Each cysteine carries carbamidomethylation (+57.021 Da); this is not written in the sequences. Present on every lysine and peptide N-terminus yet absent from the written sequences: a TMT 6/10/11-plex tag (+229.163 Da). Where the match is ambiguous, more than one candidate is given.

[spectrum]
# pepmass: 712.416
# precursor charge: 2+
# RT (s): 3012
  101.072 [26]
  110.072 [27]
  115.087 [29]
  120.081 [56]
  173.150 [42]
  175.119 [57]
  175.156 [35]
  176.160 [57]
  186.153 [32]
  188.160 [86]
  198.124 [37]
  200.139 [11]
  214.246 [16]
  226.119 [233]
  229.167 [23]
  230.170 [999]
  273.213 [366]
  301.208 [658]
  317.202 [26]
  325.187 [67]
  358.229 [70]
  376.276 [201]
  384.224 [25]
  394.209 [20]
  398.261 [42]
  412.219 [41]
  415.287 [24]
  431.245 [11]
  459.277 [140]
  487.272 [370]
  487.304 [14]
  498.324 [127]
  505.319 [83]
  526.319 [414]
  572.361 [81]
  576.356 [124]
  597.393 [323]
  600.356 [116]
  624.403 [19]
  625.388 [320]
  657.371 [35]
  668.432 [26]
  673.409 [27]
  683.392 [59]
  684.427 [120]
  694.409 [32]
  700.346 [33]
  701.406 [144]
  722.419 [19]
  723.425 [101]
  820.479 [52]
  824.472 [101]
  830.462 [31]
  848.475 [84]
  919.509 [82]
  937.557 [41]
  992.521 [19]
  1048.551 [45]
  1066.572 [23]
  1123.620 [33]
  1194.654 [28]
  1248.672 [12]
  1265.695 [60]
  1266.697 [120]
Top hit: AGEITFAEK (secure)
PTMs: only the fixed ones | Matched intensity: 60%
Explained peaks: 230.170 tag ion, 301.208 b1, 487.272 b3, 273.213 a1, 376.276 y1, 701.406 b5, 459.277 a3, 576.356 y3, 600.356 b4, 824.472 y5, 723.425 y4, 848.475 b6, 505.319 y2, 919.509 b7, 572.361 a4, 358.229 b2, 683.392 b5-18, 120.081 immonium F, 820.479 a6, 1048.551 b8, 937.557 y6, 1123.620 y8, 830.462 b6-18, 673.409 a5, 487.304 y2-18

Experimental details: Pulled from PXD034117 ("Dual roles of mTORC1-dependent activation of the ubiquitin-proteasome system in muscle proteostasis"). The origin of the sample is Mus musculus. Proteins were digested with trypsin. Which instrument? Q Exactive HF.